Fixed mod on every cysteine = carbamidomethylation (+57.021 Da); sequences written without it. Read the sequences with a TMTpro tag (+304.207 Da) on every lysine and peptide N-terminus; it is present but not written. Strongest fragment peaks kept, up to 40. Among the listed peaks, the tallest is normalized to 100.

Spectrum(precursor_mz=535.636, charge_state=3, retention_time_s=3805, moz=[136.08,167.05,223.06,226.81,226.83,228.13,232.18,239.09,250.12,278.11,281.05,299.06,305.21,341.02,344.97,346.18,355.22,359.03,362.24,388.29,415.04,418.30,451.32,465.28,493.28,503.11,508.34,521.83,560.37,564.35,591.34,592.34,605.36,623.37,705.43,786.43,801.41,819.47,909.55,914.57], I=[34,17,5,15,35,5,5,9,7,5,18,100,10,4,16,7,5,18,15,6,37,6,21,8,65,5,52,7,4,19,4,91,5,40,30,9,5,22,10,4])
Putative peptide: GMVLNYN[Deamidated]GK [99%]
Modified residues: deamidation on N7; Chemical formula: C59[13C]14H119N13[15N]4O20S; Monoisotopic mass: 1603.8889 Da; Bonds covered: 8 of 8; Precursor neutral mass: 1603.886 Da
What each peak is: Y immonium at 136.08, internal LN at 228.13, internal NY-CO at 250.12, internal NY at 278.11, tag ion at 305.21, b1 at 362.24, y1 at 451.32, a2 at 465.28, b2 at 493.28, y2 at 508.34, a3 at 564.35, b3 at 592.34, y3-H2O at 605.36, y3 at 623.37, b4 at 705.43, y4 at 786.43, b5 at 819.47

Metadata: Protease for the digest: trypsin. Instrument for these spectra: Orbitrap Fusion Lumos.